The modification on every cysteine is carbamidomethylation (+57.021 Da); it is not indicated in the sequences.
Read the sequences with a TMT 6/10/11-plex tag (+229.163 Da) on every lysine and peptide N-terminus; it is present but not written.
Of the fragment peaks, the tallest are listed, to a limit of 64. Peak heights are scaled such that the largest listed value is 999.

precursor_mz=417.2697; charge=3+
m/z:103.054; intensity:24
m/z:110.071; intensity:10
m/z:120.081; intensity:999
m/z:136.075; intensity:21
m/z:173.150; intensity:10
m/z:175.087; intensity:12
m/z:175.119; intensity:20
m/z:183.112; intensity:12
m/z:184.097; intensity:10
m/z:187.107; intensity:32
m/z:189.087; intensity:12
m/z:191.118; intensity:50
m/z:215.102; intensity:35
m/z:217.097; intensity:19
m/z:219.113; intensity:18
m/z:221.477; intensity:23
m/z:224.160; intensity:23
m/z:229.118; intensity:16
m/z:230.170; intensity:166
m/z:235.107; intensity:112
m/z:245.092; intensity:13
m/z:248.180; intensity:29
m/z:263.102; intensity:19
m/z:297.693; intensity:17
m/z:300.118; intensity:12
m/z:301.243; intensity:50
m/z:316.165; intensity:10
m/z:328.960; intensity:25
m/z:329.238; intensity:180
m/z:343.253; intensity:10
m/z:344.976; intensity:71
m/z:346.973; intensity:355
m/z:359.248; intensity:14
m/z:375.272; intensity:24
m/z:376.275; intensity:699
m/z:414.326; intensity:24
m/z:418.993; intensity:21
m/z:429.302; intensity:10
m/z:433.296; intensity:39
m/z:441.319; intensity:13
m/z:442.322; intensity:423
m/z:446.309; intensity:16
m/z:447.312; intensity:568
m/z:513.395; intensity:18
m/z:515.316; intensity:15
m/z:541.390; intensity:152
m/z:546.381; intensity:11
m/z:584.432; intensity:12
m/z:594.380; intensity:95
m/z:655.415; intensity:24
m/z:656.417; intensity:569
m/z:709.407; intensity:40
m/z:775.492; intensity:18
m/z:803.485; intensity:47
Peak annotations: 376.275 y1 +K | 447.312 y2 +A | 224.160 y2^2 | 594.380 y3 +F | 297.693 y3^2 | 709.407 y4 +D | 329.238 b1 +V | 442.322 b2 +L | 541.390 b3 +V | 656.417 b4 +D | 803.485 b5 +F | 359.248 y1-17 | 429.302 y2-18 | 301.243 a1 | 414.326 a2 | 513.395 a3 | 775.492 a5 | 187.107 VD-28 internal | 191.118 FA-28 internal | 215.102 VD internal | 219.113 FA internal | 235.107 DF-28 internal | 263.102 DF internal | 120.081 imm F | 230.170 whole tag
ID: VLVDFAK [99%]
Calculated monoisotopic mass: 1248.7848 Da
Precursor error: +2.0 ppm
Backbone bonds with an ion: 6 of 6
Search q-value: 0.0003
Source protein: Large ribosomal subunit protein uL10 (rplJ, A0ABX6NLF8)
Position in protein: 93-99
Taxon: Oceanidesulfovibrio marinus
Observed mass: 1248.787 Da

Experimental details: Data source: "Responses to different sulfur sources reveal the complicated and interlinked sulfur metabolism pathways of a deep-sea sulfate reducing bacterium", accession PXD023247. Species of origin: Oceanidesulfovibrio marinus. Sample details: run type: fraction series; strain: CS1; material: cells. The enzyme used for digestion was trypsin. Precursors were fragmented using HCD; instrument: Q Exactive Plus.